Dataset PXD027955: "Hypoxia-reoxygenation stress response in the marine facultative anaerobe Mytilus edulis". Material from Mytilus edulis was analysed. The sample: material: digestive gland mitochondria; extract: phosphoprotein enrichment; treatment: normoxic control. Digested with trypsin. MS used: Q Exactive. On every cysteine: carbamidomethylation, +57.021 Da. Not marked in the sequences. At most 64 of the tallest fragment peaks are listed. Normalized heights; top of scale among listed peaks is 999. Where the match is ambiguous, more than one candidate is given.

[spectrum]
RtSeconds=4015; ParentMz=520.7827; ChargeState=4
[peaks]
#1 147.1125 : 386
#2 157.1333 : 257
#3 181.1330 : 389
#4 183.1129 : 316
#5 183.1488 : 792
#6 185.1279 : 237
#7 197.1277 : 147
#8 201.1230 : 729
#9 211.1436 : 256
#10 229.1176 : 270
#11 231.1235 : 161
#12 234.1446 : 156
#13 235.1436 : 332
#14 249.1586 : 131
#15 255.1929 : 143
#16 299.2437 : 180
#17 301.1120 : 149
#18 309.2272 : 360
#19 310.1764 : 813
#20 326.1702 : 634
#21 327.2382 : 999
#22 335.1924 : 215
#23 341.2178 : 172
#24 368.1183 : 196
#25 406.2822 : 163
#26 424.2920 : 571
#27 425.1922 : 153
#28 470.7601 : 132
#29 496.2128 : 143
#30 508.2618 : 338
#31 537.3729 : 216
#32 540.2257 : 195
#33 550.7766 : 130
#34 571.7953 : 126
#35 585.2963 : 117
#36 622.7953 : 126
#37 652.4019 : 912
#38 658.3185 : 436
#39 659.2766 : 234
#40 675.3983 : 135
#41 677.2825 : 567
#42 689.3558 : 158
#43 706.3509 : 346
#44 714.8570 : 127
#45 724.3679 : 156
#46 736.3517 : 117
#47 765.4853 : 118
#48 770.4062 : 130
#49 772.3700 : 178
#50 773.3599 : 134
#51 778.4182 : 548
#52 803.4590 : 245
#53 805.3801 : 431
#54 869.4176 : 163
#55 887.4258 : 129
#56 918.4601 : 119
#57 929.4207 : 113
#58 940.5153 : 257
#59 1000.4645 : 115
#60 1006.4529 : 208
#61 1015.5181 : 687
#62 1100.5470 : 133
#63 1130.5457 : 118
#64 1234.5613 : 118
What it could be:
#1 KVVPIDIANDPIKHDDYK [0.99]
PTMs: none
Precursor mass error: +0.8 ppm
Explained intensity: 65%
Species: Mytilus edulis
Neutral mass: 2079.102 Da
Order not fixed by the main ion series: K1-V3
Assignments: 327.2382 b(3), 652.4019 b(6), 310.1764 y(2), 201.1230 ID-CO internal, 1015.5181 y(8), 326.1702 PID internal, 424.2920 b(4), 677.2825 y(5), 658.3185 y(11)++, 805.3801 y(6), 147.1125 y(1), 309.2272 b(3)-H2O, 706.3509 y(12)-NH3++, 508.2618 y(8)++, 229.1176 ID internal, 157.1333 IA-CO internal, 211.1436 b(2)-NH3, 185.1279 IA internal, 659.2766 y(5)-H2O, 537.3729 b(5), 368.1183 HDD internal, 540.2257 y(4), 299.2437 a(3), 772.3700 y(13)++, 406.2822 b(4)-H2O, 301.1120 AND internal, 197.1277 VP internal, 496.2128 KHDD internal, 714.8570 y(12)++, 622.7953 y(10)++, 918.4601 y(7), 1130.5457 y(9), 765.4853 b(7), 585.2963 y(15)+++